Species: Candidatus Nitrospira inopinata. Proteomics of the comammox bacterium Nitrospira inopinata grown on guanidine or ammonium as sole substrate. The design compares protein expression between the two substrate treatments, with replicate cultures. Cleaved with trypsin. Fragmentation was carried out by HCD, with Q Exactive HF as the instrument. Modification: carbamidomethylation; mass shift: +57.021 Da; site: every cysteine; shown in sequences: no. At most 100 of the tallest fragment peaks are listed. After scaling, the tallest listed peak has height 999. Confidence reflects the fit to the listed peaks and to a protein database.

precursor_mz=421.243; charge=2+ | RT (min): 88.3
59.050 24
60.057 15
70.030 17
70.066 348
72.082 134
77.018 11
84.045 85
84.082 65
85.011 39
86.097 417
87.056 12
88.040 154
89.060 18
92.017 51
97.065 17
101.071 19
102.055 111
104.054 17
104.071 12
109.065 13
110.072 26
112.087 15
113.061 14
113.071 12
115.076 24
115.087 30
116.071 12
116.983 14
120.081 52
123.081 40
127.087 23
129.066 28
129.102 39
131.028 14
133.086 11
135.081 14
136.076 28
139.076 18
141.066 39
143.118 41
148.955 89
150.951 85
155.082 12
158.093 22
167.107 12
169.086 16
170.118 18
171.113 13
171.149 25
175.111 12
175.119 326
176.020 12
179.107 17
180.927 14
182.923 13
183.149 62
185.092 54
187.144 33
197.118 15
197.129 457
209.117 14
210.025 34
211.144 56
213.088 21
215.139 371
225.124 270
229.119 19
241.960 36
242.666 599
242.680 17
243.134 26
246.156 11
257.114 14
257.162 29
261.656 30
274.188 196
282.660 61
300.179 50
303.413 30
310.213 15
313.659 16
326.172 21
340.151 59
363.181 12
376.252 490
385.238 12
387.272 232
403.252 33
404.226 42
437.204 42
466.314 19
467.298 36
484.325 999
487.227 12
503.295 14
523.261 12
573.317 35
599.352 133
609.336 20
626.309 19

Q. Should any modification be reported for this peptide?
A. Negative.

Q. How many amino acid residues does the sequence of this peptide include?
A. 7 residues long.

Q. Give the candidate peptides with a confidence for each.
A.
1) ELDPLVR [0.98]

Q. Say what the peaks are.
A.
y1 175.12
y2 274.19
y3 387.27
y4 484.33
y4++ 242.67
y5 599.35
y5++ 300.18
b2 243.13
y1-NH3 158.09
y2-NH3 257.16
y4-H2O 466.31
y4-NH3 467.30
b2-H2O 225.12
b3-H2O 340.15
b4-H2O 437.20
a1 102.06
a2 215.14
int. PL-CO 183.15
int. DP-CO 185.09
int. PL 211.14
int. DP 213.09
int. LD 229.12
int. PLV 310.21
int. LDP 326.17
Imm-P 70.07
Imm-V 72.08
Imm-E-H2O 84.05
Imm-L/I 86.10
Imm-D 88.04
Imm-R-NH3 112.09

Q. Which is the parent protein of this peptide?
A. Uncharacterized protein (NITINOP_1997, A0A0S4KUH3), residues 251 to 257.